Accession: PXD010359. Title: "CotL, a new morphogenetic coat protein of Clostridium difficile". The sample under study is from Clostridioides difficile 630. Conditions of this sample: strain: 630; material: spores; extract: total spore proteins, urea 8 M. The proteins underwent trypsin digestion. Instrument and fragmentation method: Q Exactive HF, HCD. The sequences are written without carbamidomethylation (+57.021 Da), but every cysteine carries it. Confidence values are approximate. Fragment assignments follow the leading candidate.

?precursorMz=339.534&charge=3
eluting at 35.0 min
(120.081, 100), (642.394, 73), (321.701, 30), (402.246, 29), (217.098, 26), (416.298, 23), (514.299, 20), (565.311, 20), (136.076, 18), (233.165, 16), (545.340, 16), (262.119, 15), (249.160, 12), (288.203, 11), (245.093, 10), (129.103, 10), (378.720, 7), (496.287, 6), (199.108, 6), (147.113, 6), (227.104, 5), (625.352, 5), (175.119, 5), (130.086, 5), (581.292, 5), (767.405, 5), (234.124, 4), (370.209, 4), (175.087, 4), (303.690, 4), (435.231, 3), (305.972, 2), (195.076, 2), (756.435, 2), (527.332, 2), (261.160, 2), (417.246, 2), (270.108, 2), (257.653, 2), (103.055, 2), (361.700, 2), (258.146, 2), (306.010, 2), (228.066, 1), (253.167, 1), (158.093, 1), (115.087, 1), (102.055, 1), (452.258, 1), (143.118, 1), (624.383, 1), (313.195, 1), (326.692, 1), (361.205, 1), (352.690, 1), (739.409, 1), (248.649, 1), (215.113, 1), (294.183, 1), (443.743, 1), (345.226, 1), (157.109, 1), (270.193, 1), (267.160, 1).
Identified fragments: Imm-E at 102.055, Imm-F at 120.081, y1-H2O at 129.103, y1-NH3 at 130.086, y1 at 147.113, internal-PE-CO at 199.108, internal-PE at 227.104, a2 at 233.165, internal-FN-CO at 234.124, b2 at 261.160, internal-FN at 262.119, internal-LR at 270.193, y5²⁺ at 321.701, y6-NH3²⁺ at 370.209, y6²⁺ at 378.720, y3 at 416.298, y7-NH3²⁺ at 443.743, y7²⁺ at 452.258, internal-PELR at 496.287, y4-H2O at 527.332, y4 at 545.340, y5-H2O at 624.383, y5 at 642.394, y6-NH3 at 739.409, y6 at 756.435
Leading candidate: LFNPELRK
Match probability: 99%
Lower-ranked matches: n/a
Elemental formula: C47H77N13O12
Calculated monoisotopic mass: 1015.5815 Da
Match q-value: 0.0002
Source protein: Peptidase, M20D family (CD630_10860, Q18AU1)
Residues: 257-264
Precursor neutral mass: 1015.580 Da